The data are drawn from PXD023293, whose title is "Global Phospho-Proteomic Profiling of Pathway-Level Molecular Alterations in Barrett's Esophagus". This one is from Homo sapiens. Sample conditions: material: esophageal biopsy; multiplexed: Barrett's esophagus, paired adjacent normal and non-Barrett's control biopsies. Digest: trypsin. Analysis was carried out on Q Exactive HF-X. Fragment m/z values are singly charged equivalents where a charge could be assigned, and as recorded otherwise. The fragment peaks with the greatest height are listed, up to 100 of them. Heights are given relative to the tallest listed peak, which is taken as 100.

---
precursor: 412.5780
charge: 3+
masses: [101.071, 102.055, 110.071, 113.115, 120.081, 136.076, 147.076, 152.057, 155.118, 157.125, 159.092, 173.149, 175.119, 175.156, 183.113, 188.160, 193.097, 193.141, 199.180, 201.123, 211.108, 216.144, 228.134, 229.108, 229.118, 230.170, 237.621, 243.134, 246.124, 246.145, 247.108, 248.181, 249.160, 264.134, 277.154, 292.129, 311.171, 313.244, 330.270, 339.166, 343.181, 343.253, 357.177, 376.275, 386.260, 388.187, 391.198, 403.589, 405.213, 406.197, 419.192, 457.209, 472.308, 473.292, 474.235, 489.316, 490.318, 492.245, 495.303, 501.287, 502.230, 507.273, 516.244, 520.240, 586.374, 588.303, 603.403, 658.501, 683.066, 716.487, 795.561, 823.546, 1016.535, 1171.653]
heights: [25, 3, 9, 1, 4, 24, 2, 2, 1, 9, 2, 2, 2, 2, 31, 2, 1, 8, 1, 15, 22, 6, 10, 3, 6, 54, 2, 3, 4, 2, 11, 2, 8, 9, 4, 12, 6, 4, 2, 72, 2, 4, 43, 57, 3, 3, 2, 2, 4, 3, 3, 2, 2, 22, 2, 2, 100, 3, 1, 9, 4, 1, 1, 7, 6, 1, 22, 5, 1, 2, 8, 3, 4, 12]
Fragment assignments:
| m/z | ion |
|---|---|
| 490.318 | y2 |
| 339.166 | b3-H2O |
| 376.275 | y1 |
| 230.170 | intact tag |
| 357.177 | b3 |
| 101.071 | imm Q |
| 136.076 | imm Y |
| 473.292 | y2-NH3 |
| 211.108 | b2-H2O |
| 603.403 | y3 |
| 201.123 | a2 |
| 292.129 | internal-QY |
| 228.134 | internal-VQ |
| 264.134 | internal-QY-CO |
| 249.160 | internal-YL-CO |
| 520.240 | b4 |
| 229.118 | b2 |
| 586.374 | y3-NH3 |
| 502.230 | b4-H2O |
| 277.154 | internal-YL |
| 405.213 | internal-QYL |
| 492.245 | a4 |
| 102.055 | a1 |
| 391.198 | internal-VQY |
| 472.308 | y2-H2O |
| 716.487 | y4 |
ID: EVQYLLNK(+229.16) (99%)
Elemental formula: C54[13C]4H95N12[15N]O16
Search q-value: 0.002
Protein match: Hypoxia up-regulated protein 1 (HYOU1, Q9Y4L1)
Position in protein: 901-908
Protein's organism: Homo sapiens
Residues whose order the peaks leave open: E1-V2